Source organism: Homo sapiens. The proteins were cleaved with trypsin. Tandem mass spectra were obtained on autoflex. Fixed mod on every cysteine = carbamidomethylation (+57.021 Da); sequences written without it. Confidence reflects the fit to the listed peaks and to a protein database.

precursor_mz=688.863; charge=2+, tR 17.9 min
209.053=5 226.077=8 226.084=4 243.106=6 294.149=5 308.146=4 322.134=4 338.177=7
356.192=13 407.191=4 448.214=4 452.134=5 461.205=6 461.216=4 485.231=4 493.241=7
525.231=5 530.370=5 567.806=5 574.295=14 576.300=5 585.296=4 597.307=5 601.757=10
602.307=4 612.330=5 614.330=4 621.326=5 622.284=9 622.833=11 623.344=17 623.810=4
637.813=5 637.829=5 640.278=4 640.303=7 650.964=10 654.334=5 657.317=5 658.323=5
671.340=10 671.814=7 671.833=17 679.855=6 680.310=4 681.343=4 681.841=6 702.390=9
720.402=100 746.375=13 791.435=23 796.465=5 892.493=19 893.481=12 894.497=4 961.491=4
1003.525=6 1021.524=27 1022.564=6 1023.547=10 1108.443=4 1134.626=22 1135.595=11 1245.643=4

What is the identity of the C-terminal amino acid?
It is lysine (K).

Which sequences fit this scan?
NQLETAPPHELK - 99%

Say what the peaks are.
623.344 is y5 | 720.402 is y6 | 791.435 is y7 | 892.493 is y8 | 1021.524 is y9 | 1134.626 is y10 | 567.806 is y10^2 | 243.106 is b2 | 356.192 is b3 | 485.231 is b4 | 657.317 is b6 | 702.390 is y6-H2O | 1003.525 is y9-H2O | 1245.643 is y11-NH3 | 622.833 is y11-H2O^2 | 226.084 is b2-NH3 | 338.177 is b3-H2O | 640.278 is b6-NH3 | 679.855 is precursor-H2O^2 | 574.295 is internal-PPHEL

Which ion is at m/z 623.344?
The m/z 623.344 peak is y5, meaning the last 5 residues (PHELK), charge 1+.